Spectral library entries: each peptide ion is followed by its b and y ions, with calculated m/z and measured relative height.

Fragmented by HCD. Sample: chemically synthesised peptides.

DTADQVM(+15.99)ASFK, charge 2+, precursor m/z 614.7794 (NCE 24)
147.113	10	y(1)
217.082	51	b(2)
288.119	9	b(3)
294.181	14	y(2)
381.213	19	y(3)
403.146	20	b(4)
413.710	9	y(7)²⁺
452.250	24	y(4)
471.223	9	y(8)²⁺
506.742	43	y(9)²⁺
531.205	16	b(5)
557.266	9	y(10)²⁺
599.286	56	y(5)
630.273	13	b(6)
698.354	57	y(6)
777.308	5	b(7)
826.413	42	y(7)
848.345	5	b(8)
935.378	4	b(9)
941.440	100	y(8)
1012.477	81	y(9)

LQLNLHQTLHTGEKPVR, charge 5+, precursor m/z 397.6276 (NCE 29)
175.119	30	y(1)
186.124	38	y(3)²⁺
229.138	2	y(6)³⁺
242.150	20	b(2)
250.171	4	y(4)²⁺
274.187	21	y(2)
308.507	5	y(8)³⁺
343.203	14	y(6)²⁺
346.201	2	y(9)³⁺
371.240	100	y(3)
393.727	37	y(7)²⁺
462.257	59	y(8)²⁺
468.257	57	y(12)³⁺
499.335	20	y(4)
505.951	17	y(13)³⁺
518.799	8	y(9)²⁺
538.630	20	b(14)³⁺
543.966	36	y(14)³⁺
569.322	17	y(10)²⁺
581.660	7	y(15)³⁺
624.346	19	y(16)³⁺
628.378	7	y(5)
633.352	25	y(11)²⁺
685.399	31	y(6)
701.881	18	y(12)²⁺
786.447	33	y(7)
815.445	2	y(14)²⁺
923.506	7	y(8)
1036.590	2	y(9)
1137.637	2	y(10)

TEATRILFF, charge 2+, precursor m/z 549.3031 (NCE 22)
166.086	42	y(1)
231.098	57	b(2)
280.145	1	b(5)²⁺
302.135	7	b(3)
313.155	77	y(2)
336.687	3	b(6)²⁺
393.229	18	b(7)²⁺
403.182	2	b(4)
426.239	5	y(3)
434.258	1	y(7)²⁺
466.764	33	b(8)²⁺
498.779	1	y(8)²⁺
539.323	3	y(4)
559.283	7	b(5)
672.367	17	b(6)
695.424	6	y(5)
785.452	100	b(7)
796.472	16	y(6)
867.509	95	y(7)
932.520	56	b(8)
996.551	3	y(8)

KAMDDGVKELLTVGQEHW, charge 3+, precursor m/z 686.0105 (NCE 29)
200.139	12	b(2)
205.097	19	y(1)
331.180	10	b(3)
342.156	56	y(2)
359.165	1	b(7)²⁺
378.177	2	y(6)²⁺
423.213	2	b(8)²⁺
428.701	3	y(7)²⁺
446.207	18	b(4)
471.199	14	y(3)
485.243	3	y(8)²⁺
487.734	41	b(9)²⁺
544.276	56	b(10)²⁺
561.234	22	b(5)
599.257	8	y(4)
600.818	31	b(11)²⁺
651.342	17	b(12)²⁺
656.279	99	y(5)
670.354	11	y(11)²⁺
700.876	12	b(13)²⁺
717.324	63	b(7)
719.888	1	y(12)²⁺
729.387	2	b(14)²⁺
748.399	10	y(13)²⁺
755.347	53	y(6)
793.416	3	b(15)²⁺
805.912	8	y(14)²⁺
845.419	18	b(8)
856.395	100	y(7)
857.938	7	b(16)²⁺
863.426	7	y(15)²⁺
926.467	6	b(17)²⁺
928.946	19	y(16)²⁺
964.465	24	y(17)²⁺
969.479	39	y(8)
974.461	9	b(9)
1082.563	14	y(9)
1087.545	7	b(10)
1200.629	3	b(11)
1211.605	9	y(10)

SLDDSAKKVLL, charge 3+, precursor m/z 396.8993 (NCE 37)
132.102	100	y(1)
201.123	68	b(2)
245.186	71	y(2)
336.244	13	y(6)²⁺
379.760	47	y(7)²⁺
431.177	4	b(4)
437.274	25	y(8)²⁺
472.349	36	y(4)
494.787	37	y(9)²⁺
600.444	39	y(5)
671.481	13	y(6)
758.513	9	y(7)
873.540	3	y(8)
988.567	4	y(9)

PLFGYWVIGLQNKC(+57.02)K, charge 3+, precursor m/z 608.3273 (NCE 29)
147.113	6	y(1)
211.144	30	b(2)
307.143	6	y(2)
358.213	5	b(3)
395.716	2	y(6)²⁺
415.234	1	b(4)
424.226	8	y(7)²⁺
435.238	1	y(3)
480.768	12	y(8)²⁺
530.303	5	y(9)²⁺
549.281	8	y(4)
578.297	10	b(5)
623.342	13	y(10)²⁺
677.340	9	y(5)
704.874	8	y(11)²⁺
733.385	30	y(12)²⁺
764.377	20	b(6)
790.424	9	y(6)
806.919	100	y(13)²⁺
847.445	47	y(7)
863.445	52	b(7)
863.461	52	y(14)²⁺
960.530	30	y(8)
1033.551	2	b(9)
1059.598	11	y(9)
1245.677	3	y(10)

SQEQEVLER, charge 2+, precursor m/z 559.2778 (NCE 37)
175.119	62	y(1)
216.098	100	b(2)
258.661	1	y(4)²⁺
304.162	27	y(2)
345.140	17	b(3)
387.211	1	y(6)²⁺
417.246	54	y(3)
473.199	1	b(4)
516.314	55	y(4)
602.242	2	b(5)
645.357	51	y(5)
701.310	1	b(6)
773.415	53	y(6)
902.458	92	y(7)
1030.516	1	y(8)

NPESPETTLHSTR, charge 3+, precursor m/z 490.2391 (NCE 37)
175.119	17	y(1)
212.103	12	b(2)
250.632	38	y(4)²⁺
276.167	9	y(2)
307.174	9	y(5)²⁺
341.146	7	b(3)
357.698	7	y(6)²⁺
363.199	66	y(3)
408.222	18	y(7)²⁺
428.178	1	b(4)
472.743	12	y(8)²⁺
500.258	100	y(4)
521.270	62	y(9)²⁺
564.786	14	y(10)²⁺
613.342	38	y(5)
714.389	36	y(6)
815.437	58	y(7)
944.480	30	y(8)
1041.532	20	y(9)

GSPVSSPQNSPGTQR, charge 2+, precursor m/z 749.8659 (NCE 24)
145.061	1	b(2)
175.119	3	y(1)
242.114	7	b(3)
303.178	2	y(2)
341.182	14	b(4)
404.225	1	y(3)
428.214	10	b(5)
461.247	1	y(4)
492.746	10	y(9)²⁺
515.246	13	b(6)
536.263	5	y(10)²⁺
558.299	21	y(5)
579.779	5	y(11)²⁺
645.331	9	y(6)
677.839	100	y(13)²⁺
721.355	2	y(14)²⁺
740.357	2	b(8)
759.374	5	y(7)
854.400	3	b(9)
887.433	2	y(8)
941.432	6	b(10)
984.486	63	y(9)
1071.518	22	y(10)
1095.506	1	b(12)
1158.550	33	y(11)
1196.554	1	b(13)
1257.618	3	y(12)
1324.613	1	b(14)
1354.671	1	y(13)